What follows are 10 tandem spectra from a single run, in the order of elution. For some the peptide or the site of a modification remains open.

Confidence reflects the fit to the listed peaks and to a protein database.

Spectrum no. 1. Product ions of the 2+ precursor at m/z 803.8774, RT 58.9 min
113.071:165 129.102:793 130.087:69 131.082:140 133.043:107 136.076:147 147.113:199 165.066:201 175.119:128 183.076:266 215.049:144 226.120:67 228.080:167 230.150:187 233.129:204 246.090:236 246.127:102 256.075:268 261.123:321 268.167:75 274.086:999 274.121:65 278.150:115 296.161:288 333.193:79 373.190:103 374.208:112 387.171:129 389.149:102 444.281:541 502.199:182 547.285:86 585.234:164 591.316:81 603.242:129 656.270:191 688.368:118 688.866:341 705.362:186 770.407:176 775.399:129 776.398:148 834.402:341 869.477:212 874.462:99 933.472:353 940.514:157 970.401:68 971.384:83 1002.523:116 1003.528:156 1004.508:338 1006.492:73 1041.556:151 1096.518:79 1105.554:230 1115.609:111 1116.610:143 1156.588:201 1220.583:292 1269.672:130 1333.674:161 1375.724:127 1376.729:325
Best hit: (+42.01)-AC(+57.02)LDTAVENM(+15.99)PSLK
Reliability: 0.90
Fragment annotation: 129.102 [y1-H2O], 130.087 [y1-NH3], 133.043 [imm. C(cam)], 147.113 [y1], 246.090 [a2], 246.127 [int. C(+57.02)L-CO], 256.075 [b2-H2O], 274.086 [b2], 274.121 [int. C(+57.02)L], 387.171 [b3], 389.149 [int. C(+57.02)LD], 444.281 [y4], 502.199 [b4], 585.234 [b5-H2O], 591.316 [y5], 603.242 [b5], 656.270 [b6-H2O], 705.362 [y6], 770.407 [y7-CH4SO], 834.402 [y7], 869.477 [y8-CH4SO], 933.472 [y8], 940.514 [y9-CH4SO], 1004.508 [y9], 1041.556 [y10-CH4SO], 1105.554 [y10], 1156.588 [y11-CH4SO], 1220.583 [y11], 1269.672 [y12-CH4SO], 1333.674 [y12]

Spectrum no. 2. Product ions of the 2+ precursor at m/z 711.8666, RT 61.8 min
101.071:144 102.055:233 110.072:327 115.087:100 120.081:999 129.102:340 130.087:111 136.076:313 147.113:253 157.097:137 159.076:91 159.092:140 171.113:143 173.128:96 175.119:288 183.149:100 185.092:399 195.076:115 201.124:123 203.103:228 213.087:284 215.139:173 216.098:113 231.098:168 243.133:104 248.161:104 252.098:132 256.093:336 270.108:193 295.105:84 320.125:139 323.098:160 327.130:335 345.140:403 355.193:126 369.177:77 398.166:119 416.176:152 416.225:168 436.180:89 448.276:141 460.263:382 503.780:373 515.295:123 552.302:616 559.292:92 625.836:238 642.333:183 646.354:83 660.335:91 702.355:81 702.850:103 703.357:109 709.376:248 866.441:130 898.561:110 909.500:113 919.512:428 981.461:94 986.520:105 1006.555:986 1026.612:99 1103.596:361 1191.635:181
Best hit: GDFPSPIH(+57.02)VSGPR
Reliability: 0.90
Fragment annotation: 110.072 [imm. H], 120.081 [imm. F], 157.097 [int. PS-CO], 175.119 [y1], 185.092 [int. PS], 320.125 [b3], 355.193 [y6^2+], 416.225 [y4], 460.263 [y8^2+], 503.780 [y9^2+], 515.295 [y5], 552.302 [y10^2+], 625.836 [y11^2+], 702.850 [parent-H2O^2+], 703.357 [parent-H2O^2+ isotope], 709.376 [y6], 919.512 [y8], 1006.555 [y9], 1103.596 [y10]

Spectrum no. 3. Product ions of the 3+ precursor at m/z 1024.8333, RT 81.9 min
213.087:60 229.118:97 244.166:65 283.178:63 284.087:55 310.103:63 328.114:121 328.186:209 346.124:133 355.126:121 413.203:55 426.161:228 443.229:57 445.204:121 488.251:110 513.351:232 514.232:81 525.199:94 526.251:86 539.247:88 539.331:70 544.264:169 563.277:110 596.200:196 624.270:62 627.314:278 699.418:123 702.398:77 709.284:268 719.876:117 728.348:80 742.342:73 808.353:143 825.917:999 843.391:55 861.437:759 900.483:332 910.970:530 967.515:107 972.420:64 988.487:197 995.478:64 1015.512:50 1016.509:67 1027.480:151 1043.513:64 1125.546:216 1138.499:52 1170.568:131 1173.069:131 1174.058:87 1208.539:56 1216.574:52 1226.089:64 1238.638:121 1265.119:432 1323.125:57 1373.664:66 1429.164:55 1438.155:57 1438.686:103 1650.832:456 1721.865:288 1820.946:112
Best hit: VVETDPSPYC(+47.98)IVAPDTVIHC(+57.02)EGEPIKR
Reliability: 0.85
Fragment annotation: 213.087 [int. DP], 229.118 [int. VE], 328.114 [int. ETD-H2O], 328.186 [b3], 346.124 [int. ETD], 413.203 [int. PDTV], 513.351 [y4], 525.199 [int. PYC(+47.98)I], 526.251 [b5-H2O], 544.264 [b5], 563.277 [y9^2+], 596.200 [int. PSPYC(+47.98)], 624.270 [int. PYC(+47.98)IV], 699.418 [y6], 709.284 [int. PSPYC(+47.98)I], 719.876 [y12^2+], 728.348 [b7], 825.917 [y14^2+], 861.437 [y15^2+], 910.970 [y16^2+], 967.515 [y17^2+], 988.487 [y8], 1125.546 [y9], 1173.069 [y20^2+], 1216.574 [y21^2+], 1238.638 [y10], 1265.119 [y22^2+], 1429.164 [y25-NH3^2+], 1650.832 [y14], 1721.865 [y15], 1820.946 [y16]

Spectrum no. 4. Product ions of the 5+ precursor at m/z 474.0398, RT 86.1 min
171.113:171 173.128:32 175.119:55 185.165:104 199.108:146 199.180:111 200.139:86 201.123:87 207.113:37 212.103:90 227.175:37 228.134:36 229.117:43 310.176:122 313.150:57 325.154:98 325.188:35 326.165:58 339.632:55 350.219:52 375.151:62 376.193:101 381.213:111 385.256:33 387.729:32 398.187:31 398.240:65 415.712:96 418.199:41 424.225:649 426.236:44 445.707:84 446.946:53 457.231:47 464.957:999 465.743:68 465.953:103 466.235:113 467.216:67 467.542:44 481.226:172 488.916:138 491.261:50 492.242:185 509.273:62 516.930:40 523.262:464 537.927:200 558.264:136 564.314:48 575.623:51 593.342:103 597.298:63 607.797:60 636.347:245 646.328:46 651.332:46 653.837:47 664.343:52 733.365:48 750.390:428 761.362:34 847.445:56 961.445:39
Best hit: LVHWC(+57.02)HGAPGVIHM(+15.99)LMQAYK at M+2
Reliability: 0.85
Alternative assignments: LVHWC(+57.02)HGAPGVIHMLM(+15.99)QAYK at M+2 [0.10]
These differ only in where the modification sits.
Fragment annotation for the leading candidate: 185.165 [a2], 310.176 [y2], 325.188 [int. APGV], 350.219 [b3], 381.213 [y3], 398.187 [int. IHM(+15.99)], 445.707 [b7^2+], 481.226 [b8^2+], 488.916 [b13^3+], 491.261 [y4-H2O], 492.242 [y4-NH3], 509.273 [y4], 537.927 [b14^3+], 558.264 [b10^2+], 575.623 [b15^3+], 607.797 [b11^2+], 651.332 [int. PGVIHM(+15.99)], 653.837 [y11^2+], 664.343 [b12^2+], 961.445 [b8]

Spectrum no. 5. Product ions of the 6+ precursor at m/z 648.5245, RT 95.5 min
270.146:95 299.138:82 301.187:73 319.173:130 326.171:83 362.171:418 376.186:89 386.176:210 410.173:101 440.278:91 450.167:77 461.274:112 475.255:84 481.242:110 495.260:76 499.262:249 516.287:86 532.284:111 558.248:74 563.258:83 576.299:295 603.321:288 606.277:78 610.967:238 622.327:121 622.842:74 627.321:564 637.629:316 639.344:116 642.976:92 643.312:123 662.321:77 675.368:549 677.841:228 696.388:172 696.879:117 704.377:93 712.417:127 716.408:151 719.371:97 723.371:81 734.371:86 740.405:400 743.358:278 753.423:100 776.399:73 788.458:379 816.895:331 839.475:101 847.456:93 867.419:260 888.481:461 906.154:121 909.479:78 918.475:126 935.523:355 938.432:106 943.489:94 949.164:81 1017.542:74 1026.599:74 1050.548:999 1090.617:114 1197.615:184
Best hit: RNDIQIVSLQSSEPHPHLDVLLFVEKPGSAQISTK at M+3
Reliability: 0.85
Fragment annotation: 376.186 [int. FVE], 386.176 [b3], 499.262 [b4], 622.842 [y12^2+], 627.321 [b5], 696.388 [y13^2+], 723.371 [b6-NH3], 740.405 [b6], 839.475 [b7], 888.481 [y9], 906.154 [y25^3+], 909.479 [b8-NH3], 1017.542 [b18-H2O^2+], 1050.548 [b28^3+]

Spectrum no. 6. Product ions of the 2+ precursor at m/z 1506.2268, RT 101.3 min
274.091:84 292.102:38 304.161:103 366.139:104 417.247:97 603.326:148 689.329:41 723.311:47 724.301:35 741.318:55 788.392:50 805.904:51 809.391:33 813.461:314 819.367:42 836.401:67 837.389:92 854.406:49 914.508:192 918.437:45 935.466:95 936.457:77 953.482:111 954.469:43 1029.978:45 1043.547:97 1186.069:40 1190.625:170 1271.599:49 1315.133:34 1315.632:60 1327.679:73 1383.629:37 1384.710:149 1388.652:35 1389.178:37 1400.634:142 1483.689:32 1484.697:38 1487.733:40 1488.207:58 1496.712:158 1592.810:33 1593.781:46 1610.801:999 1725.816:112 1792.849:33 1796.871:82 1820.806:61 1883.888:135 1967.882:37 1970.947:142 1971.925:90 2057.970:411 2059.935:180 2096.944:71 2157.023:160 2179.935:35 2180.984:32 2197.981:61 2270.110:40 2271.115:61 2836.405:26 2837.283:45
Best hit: FSFSGNTLVSSSADPEGHFETPIWIER at M+1
Reliability: 0.99
Fragment annotation: 304.161 [y2], 417.247 [y3], 603.326 [y4], 723.311 [b7-H2O], 724.301 [b7-NH3], 741.318 [b7], 805.904 [y13^2+], 813.461 [y6], 836.401 [b8-H2O], 837.389 [b8-NH3], 854.406 [b8], 914.508 [y7], 935.466 [b9-H2O], 936.457 [b9-NH3], 953.482 [b9], 1043.547 [y8], 1186.069 [y21^2+], 1190.625 [y9], 1271.599 [y23^2+], 1315.133 [y24^2+], 1315.632 [y24^2+ isotope], 1327.679 [y10], 1383.629 [b14-NH3], 1384.710 [y11], 1388.652 [y25^2+], 1400.634 [b14], 1496.712 [parent-H2O^2+], 1592.810 [y13-H2O], 1593.781 [y13-NH3], 1610.801 [y13], 1725.816 [y14], 1796.871 [y15], 1820.806 [b18], 1883.888 [y16], 1967.882 [b19], 1970.947 [y17], 2057.970 [y18], 2096.944 [b20], 2157.023 [y19], 2179.935 [b21-H2O], 2197.981 [b21], 2270.110 [y20], 2271.115 [y20 isotope]

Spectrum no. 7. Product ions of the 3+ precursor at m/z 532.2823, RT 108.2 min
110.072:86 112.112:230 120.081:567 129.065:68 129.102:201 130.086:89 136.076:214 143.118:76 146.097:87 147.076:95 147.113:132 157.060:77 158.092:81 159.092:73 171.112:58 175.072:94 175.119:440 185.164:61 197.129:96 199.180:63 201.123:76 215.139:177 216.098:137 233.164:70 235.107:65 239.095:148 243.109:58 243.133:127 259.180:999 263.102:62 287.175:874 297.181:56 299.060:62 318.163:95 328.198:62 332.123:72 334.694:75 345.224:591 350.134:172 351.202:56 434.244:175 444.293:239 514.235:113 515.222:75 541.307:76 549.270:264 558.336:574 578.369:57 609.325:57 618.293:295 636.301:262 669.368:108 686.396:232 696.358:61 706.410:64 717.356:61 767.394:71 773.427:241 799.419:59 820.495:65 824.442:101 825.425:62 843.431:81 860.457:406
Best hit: (+26.02)-FLFDSVSSQNVGLR
Reliability: 0.85
Fragment annotation: 120.081 [imm. F], 143.118 [int. GL-CO], 146.097 [a1], 147.076 [int. SS-CO], 157.060 [int. SS-H2O], 158.092 [y1-NH3], 171.112 [int. GL], 175.072 [int. SS], 175.119 [y1], 216.098 [int. SQ], 235.107 [int. FD-CO], 243.109 [int. QN], 259.180 [a2], 263.102 [int. FD], 287.175 [b2], 328.198 [y3-NH3], 332.123 [int. FDS-H2O], 345.224 [y3], 350.134 [int. FDS], 434.244 [b3], 444.293 [y4], 541.307 [y5-NH3], 549.270 [b4], 558.336 [y5], 618.293 [b5-H2O], 636.301 [b5], 669.368 [y6-NH3], 686.396 [y6], 717.356 [b6-H2O], 773.427 [y7], 843.431 [y8-NH3], 860.457 [y8]

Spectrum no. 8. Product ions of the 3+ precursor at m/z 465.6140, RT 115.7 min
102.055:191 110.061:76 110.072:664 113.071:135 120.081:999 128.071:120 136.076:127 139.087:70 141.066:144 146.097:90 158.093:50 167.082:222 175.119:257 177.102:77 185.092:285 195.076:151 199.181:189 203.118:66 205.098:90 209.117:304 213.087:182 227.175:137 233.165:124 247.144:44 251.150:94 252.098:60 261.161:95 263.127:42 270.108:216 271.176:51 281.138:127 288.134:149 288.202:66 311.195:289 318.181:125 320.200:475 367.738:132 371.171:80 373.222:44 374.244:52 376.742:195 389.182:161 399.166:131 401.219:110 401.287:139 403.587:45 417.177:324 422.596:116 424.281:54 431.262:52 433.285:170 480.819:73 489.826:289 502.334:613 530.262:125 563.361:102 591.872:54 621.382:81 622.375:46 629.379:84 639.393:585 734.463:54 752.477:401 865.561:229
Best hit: (+26.02)-EGGFLLLHTLLR
Reliability: 0.85
Fragment annotation: 102.055 [imm. E], 110.072 [imm. H], 120.081 [imm. F], 128.071 [a1], 158.093 [y1-NH3], 175.119 [y1], 177.102 [int. GF-CO], 185.092 [a2], 195.076 [b2-H2O], 199.181 [int. LL-CO], 205.098 [int. GF], 213.087 [b2], 227.175 [int. LL], 233.165 [int. FL-CO], 251.150 [int. LH], 252.098 [b3-H2O], 261.161 [int. FL], 270.108 [b3], 271.176 [y2-NH3], 288.202 [y2], 311.195 [y5-H2O^2+], 318.181 [int. GFL], 320.200 [y5^2+], 367.738 [y6-H2O^2+], 374.244 [int. FLL], 376.742 [y6^2+], 389.182 [a4], 399.166 [b4-H2O], 401.287 [y3], 417.177 [b4], 424.281 [y7-H2O^2+], 431.262 [int. GFLL], 433.285 [y7^2+], 480.819 [y8-H2O^2+], 489.826 [y8^2+], 502.334 [y4], 530.262 [b5], 563.361 [y9^2+], 591.872 [y10^2+], 621.382 [y5-H2O], 639.393 [y5], 734.463 [y6-H2O], 752.477 [y6], 865.561 [y7]

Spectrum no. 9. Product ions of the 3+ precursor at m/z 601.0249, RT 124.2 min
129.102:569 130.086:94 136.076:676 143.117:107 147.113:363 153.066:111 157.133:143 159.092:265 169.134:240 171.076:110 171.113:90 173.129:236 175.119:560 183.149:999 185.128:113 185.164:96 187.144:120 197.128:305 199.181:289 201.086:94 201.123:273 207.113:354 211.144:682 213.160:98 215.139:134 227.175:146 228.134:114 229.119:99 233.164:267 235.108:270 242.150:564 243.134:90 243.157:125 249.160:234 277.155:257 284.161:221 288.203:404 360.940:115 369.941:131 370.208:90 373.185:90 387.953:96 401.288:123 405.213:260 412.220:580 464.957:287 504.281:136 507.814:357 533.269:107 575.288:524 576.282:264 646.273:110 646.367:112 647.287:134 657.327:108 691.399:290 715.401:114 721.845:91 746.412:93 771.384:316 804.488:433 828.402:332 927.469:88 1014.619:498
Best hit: (+42.01)-GALQYLVPILTQTLTK
Reliability: 0.90
Fragment annotation: 129.102 [y1-H2O], 130.086 [y1-NH3], 136.076 [imm. Y], 147.113 [y1], 153.066 [b2-H2O], 171.076 [b2], 284.161 [b3], 405.213 [int. LQY], 412.220 [b4], 504.281 [int. QYLV], 507.814 [y9^2+], 575.288 [b5], 691.399 [y6], 804.488 [y7], 1014.619 [y9]

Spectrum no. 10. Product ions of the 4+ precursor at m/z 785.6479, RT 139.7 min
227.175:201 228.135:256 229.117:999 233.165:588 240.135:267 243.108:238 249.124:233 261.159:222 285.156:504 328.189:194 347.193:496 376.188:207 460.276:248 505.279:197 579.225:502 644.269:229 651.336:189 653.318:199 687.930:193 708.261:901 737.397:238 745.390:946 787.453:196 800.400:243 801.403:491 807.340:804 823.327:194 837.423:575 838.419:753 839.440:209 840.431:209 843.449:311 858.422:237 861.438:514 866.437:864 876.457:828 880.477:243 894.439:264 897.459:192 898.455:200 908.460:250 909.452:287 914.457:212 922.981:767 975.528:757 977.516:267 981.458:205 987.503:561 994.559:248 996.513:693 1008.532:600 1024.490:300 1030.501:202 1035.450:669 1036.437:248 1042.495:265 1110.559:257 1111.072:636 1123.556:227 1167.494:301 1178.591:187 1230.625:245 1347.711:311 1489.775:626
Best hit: M(+15.99)ASC(+57.02)LEVLDLFLNQPHM(+31.99)VLSSFVLAEK
Reliability: 0.40
Fragment annotation: 328.189 [int. VLD], 347.193 [y3], 376.188 [int. DLF], 460.276 [y4], 579.225 [b5], 644.269 [b6-CH4SO], 708.261 [b6], 745.390 [y13^2+], 800.400 [y14-H2O^2+], 807.340 [b7], 866.437 [y15^2+], 880.477 [y8], 914.457 [y16-NH3^2+], 922.981 [y16^2+], 987.503 [y17-H2O^2+], 996.513 [y17^2+], 1035.450 [b9], 1110.559 [y19^2+], 1489.775 [y13]

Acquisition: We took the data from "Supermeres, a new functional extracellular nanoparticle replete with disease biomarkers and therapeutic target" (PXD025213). The biological source of the sample is Homo sapiens. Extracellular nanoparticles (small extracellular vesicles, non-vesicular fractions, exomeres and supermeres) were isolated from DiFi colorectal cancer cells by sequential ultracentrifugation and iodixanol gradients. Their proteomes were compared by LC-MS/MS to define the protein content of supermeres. The peptides come from proteins digested with trypsin. Precursors were fragmented using HCD; instrument: Q Exactive Plus.